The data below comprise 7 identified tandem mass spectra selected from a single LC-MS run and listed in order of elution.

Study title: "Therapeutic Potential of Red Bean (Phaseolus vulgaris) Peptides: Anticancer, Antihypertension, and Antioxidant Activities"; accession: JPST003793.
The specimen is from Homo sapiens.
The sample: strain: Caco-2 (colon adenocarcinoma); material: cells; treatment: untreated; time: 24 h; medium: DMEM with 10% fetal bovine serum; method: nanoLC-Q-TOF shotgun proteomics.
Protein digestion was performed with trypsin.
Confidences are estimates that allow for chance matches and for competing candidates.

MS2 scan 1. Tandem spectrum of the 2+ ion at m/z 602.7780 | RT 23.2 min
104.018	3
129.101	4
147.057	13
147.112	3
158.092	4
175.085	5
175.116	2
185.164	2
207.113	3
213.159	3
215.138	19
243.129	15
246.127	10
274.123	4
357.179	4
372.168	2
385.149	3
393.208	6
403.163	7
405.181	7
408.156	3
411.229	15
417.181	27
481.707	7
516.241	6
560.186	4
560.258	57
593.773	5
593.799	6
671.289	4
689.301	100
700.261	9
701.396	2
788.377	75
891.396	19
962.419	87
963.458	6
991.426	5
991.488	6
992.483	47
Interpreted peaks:
mz,ion
158.092,y1-NH3
175.116,y1
215.138,a2
246.127,internal C[+71.0371]V-CO
274.123,internal C[+71.0371]V
403.163,internal EC[+71.0371]V
417.181,b3
481.707,y7++
516.241,b4
560.258,y4
593.773,prec-H2O++
671.289,y5-H2O
689.301,y5
788.377,y6
962.419,y7
Best candidate: LEC[+71.0371]VEPNC[+71.0371]R
Confidence: 0.90

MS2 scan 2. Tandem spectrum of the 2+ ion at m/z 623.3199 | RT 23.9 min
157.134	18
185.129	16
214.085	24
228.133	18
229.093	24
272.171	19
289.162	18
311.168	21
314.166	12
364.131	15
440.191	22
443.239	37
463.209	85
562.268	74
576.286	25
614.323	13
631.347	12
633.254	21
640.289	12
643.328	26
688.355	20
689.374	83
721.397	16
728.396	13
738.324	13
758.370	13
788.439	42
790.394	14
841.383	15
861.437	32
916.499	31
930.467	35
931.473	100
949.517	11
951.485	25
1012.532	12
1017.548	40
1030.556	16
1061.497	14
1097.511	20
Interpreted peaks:
mz,ion
229.093,b2
440.191,b4-H2O
463.209,y3
576.286,y4
614.323,prec-H2O++
689.374,y5
788.439,y6
916.499,y7
1017.548,y8
Best candidate: NNTQVLINC[+71.0371]R
Confidence: 0.90

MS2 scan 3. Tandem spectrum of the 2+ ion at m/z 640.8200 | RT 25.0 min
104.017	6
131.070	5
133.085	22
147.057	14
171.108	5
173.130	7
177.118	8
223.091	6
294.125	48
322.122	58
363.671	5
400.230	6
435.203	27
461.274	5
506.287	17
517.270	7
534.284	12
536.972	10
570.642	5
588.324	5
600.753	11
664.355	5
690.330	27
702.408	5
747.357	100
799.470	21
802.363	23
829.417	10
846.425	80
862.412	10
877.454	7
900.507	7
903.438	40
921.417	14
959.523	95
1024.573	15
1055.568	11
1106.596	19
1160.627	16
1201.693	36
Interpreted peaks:
mz,ion
147.057,a1
294.125,a2
322.122,b2
435.203,b3
534.284,b4
690.330,y7
747.357,y8
829.417,y9-NH3
846.425,y9
959.523,y10
1106.596,y11
Best candidate: C[+71.0371]FIVGADNVGSK
Confidence: 0.90

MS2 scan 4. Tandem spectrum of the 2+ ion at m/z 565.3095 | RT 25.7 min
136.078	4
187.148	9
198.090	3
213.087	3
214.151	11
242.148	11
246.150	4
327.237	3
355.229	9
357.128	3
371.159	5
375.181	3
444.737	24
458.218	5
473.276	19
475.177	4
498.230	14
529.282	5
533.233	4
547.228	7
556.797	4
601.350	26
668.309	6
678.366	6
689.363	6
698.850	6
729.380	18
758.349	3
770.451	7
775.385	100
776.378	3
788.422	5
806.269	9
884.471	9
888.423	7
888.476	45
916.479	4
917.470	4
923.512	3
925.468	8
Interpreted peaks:
mz,ion
242.148,b3
327.237,a4
355.229,b4
444.737,y7++
473.276,y4
529.282,b5
556.797,prec-NH3++
601.350,y5
758.349,y6-NH3
775.385,y6
884.471,b8
888.476,y7
Best candidate: AGIIC[+71.0371]QLNAR
Confidence: 0.90

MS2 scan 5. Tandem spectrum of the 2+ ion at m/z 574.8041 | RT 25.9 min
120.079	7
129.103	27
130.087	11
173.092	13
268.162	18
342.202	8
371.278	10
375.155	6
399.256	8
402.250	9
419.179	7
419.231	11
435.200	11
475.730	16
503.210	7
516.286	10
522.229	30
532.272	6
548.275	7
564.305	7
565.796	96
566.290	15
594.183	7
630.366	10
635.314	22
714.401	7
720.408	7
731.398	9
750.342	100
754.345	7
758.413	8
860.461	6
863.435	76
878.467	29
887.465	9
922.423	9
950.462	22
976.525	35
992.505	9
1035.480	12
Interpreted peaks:
mz,ion
129.103,y1-H2O
130.087,y1-NH3
173.092,b2
268.162,b3-H2O
342.202,internal ILD
399.256,b4
435.200,y3
522.229,y4
565.796,prec-H2O++
566.290,prec-NH3++
635.314,y5
714.401,b7
750.342,y6
863.435,y7
Best candidate: ATILDLSC[+71.0371]NK
Confidence: 0.90

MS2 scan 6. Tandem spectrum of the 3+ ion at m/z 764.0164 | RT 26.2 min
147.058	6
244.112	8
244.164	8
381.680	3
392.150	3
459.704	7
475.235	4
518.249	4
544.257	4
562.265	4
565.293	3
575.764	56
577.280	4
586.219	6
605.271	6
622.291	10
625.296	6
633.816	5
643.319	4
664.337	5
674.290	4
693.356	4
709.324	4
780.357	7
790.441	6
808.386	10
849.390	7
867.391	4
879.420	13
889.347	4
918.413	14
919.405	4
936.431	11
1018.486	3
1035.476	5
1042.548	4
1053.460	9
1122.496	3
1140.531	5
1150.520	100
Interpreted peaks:
mz,ion
244.164,y2
475.235,b5
565.293,y5
575.764,y10++
605.271,b6-NH3
622.291,b6
625.296,y11++
693.356,y6
709.324,b7
780.357,b8
808.386,y7
849.390,b9-H2O
867.391,b9
879.420,y8
1035.476,y9-H2O
1053.460,y9
1122.496,b11-H2O
1140.531,b11
1150.520,y10
Best candidate: AAANFFSASC[+71.0371]VPC[+71.0371]ADQSSFPK
Confidence: 0.90

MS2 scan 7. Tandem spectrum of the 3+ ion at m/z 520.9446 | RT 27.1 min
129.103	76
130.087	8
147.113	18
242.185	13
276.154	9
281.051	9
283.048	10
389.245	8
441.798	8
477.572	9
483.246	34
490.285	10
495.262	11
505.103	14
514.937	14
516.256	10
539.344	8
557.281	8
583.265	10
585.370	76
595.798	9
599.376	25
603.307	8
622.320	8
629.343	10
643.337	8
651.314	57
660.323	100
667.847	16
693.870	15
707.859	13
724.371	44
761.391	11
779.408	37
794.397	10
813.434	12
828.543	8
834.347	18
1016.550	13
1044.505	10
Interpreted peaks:
mz,ion
129.103,y1-H2O
130.087,y1-NH3
147.113,y1
242.185,b2
276.154,y2
389.245,y3
483.246,y11+++
514.937,prec-H2O+++
595.798,y9++
599.376,y5
643.337,b10++
651.314,y10-H2O++
660.323,y10++
707.859,b11++
724.371,y11++
834.347,b6
1016.550,y8
Best candidate: LKEC[+71.0371]C[+71.0371]DKPLLEK
Confidence: 0.90